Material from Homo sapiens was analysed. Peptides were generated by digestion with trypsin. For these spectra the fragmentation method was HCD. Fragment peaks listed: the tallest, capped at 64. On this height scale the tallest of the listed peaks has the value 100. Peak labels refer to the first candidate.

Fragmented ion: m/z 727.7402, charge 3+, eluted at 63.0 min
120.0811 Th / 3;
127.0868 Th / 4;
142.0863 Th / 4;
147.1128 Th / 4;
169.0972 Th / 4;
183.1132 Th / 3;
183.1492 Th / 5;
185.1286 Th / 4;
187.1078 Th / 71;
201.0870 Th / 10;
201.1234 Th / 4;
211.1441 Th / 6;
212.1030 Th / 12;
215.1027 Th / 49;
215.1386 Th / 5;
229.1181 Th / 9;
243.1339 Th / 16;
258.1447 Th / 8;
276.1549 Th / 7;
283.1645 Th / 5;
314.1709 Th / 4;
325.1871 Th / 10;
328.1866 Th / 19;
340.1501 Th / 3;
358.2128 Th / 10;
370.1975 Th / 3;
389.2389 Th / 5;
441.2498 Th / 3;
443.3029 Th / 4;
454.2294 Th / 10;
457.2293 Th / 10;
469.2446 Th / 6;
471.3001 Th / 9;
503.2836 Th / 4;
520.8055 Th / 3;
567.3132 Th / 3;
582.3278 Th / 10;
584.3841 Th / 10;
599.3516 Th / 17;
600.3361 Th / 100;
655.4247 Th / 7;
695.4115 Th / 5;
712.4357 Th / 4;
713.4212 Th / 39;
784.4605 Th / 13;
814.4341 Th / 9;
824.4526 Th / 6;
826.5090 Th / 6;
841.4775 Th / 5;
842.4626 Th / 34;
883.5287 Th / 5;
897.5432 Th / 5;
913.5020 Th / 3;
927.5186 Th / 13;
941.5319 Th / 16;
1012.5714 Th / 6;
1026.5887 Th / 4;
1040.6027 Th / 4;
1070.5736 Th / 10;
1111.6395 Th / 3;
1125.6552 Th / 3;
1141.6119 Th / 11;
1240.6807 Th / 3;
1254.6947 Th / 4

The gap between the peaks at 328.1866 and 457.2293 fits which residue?
Observed 129.0427, residue mass 129.0426, matched to glutamate (E).

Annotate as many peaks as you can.
| m/z | ion |
|---|---|
| 147.1128 | y1 |
| 276.1549 | y2 |
| 389.2389 | y3 |
| 503.2836 | y4 |
| 600.3361 | y5 |
| 713.4212 | y6 |
| 842.4626 | y7 |
| 941.5319 | y8 |
| 1070.5736 | y9 |
| 1141.6119 | y10 |
| 1254.6947 | y11 |
| 215.1027 | b2 |
| 328.1866 | b3 |
| 457.2293 | b4 |
| 814.4341 | b7 |
| 927.5186 | b8 |
| 1040.6027 | b9 |
| 1111.6395 | b10 |
| 1240.6807 | b11 |
| 258.1447 | y2-H2O |
| 824.4526 | y7-H2O |
| 187.1078 | a2 |
| 183.1492 | PL-CO internal |
| 185.1286 | LA internal |
| 201.0870 | AE internal |
| 201.1234 | EV-CO internal |
| 211.1441 | PL internal |
| 212.1030 | PN internal |
| 215.1386 | IE-CO internal |
| 229.1181 | EV internal |
| 243.1339 | IE internal |
| 314.1709 | LAE internal |
| 325.1871 | IPN internal |
| 358.2128 | PLF internal |
| 454.2294 | EIPN internal |
| 471.3001 | PLFL internal |
| 584.3841 | PLFLL internal |
| 120.0811 | immonium F |

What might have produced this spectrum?
DVIEPLFLLAEVEIPNIQ[+0.9840]K
Estimated confidence: confident

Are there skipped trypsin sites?
The peptide contains none.

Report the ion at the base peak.
For m/z 600.3361, the assignment is y5: the last 5 residues (PNIQK), charge 1+.

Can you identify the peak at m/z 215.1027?
Assignment for m/z 215.1027: b2, i.e. the first 2 residues (DV), charge 1+.